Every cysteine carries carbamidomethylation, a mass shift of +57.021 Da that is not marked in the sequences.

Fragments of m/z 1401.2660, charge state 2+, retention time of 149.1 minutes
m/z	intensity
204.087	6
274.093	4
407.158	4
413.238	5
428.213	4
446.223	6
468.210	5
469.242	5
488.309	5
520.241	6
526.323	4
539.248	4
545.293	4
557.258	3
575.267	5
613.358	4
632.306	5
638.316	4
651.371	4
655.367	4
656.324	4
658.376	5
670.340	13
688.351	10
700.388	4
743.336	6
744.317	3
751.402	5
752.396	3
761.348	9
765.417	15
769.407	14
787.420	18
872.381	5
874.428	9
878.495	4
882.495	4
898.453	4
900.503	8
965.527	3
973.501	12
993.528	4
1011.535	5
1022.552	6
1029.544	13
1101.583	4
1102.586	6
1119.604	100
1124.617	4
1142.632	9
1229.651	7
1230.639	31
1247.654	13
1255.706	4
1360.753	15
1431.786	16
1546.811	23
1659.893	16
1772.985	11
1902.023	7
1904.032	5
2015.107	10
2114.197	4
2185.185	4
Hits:
#1 EISSSLAVLELIDAIQPGSINYELVK: 0.85
#2 EISSSALVLELIDAIQPGSINYELVK: 0.10
These differ by one swap of neighbours.
PTMs: none; Chemical formula: C126H209N29O42; Precursor error: +2.3 ppm; Backbone bonds with an ion: 16 of 25; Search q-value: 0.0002; From protein: Plastin-3 (PLS3, A0A671X3I5); Position in protein: 547-572; Observed mass: 2800.517 Da
Peak labels (first sequence): internal NYE 407.158, internal AVLE 413.238, internal DAIQ 428.213, internal PGSIN 469.242, y4 488.309, internal INYE 520.241, internal PGSINY 632.306, y5 651.371, b7-H2O 670.340, b7 688.351, y6 765.417, b8-H2O 769.407, b8 787.420, y7 878.495, b9-H2O 882.495, b9 900.503, y8 965.527, b10-H2O 1011.535, y9 1022.552, b10 1029.544, y10-H2O 1101.583, y10-NH3 1102.586, y10 1119.604, b11-H2O 1124.617, b11 1142.632, y11-H2O 1229.651, y11-NH3 1230.639, y11 1247.654, b12 1255.706, y12 1360.753, y13 1431.786, y14 1546.811, y15 1659.893, y16 1772.985, y17 1902.023, y18 2015.107

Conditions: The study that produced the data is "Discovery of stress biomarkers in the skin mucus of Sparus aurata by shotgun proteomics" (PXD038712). Source organism: Sparus aurata. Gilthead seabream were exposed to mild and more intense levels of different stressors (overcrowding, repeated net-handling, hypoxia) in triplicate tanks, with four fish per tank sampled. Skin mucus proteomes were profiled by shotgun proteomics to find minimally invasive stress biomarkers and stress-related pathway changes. Sample details: material: skin mucus; treatment: hypoxia. The peptides come from proteins digested with trypsin. Instrument: Q Exactive.